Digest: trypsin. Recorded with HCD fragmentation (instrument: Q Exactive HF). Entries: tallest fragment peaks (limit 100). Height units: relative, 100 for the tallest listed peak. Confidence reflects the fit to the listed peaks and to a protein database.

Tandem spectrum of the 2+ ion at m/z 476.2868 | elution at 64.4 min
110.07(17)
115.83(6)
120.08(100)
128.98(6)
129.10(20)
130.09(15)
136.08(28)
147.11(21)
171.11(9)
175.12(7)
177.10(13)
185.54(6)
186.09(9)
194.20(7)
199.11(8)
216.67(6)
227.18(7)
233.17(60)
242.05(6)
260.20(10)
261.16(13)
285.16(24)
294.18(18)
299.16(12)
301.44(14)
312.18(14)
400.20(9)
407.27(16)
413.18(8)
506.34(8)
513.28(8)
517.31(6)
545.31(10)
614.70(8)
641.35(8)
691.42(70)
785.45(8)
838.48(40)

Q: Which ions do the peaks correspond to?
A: 120.08 imm. F; 691.42 y6; 233.17 a2; 838.48 y7; 285.16 int. GQV; 147.11 y1; 129.10 y1-H2O; 294.18 y2; 407.27 y3; 130.09 y1-NH3; 261.16 b2; 545.31 b5; 186.09 int. GQ; 506.34 y4

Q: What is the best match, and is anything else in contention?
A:
  LFGQVLFK | 99%

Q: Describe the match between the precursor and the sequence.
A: Calculated m/z: 476.2867; error: +0.1 ppm.

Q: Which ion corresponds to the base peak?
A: The ion imm. F accounts for m/z 120.08: the immonium ion of phenylalanine.

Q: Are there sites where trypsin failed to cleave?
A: No.

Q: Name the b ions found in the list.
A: b2 and b5.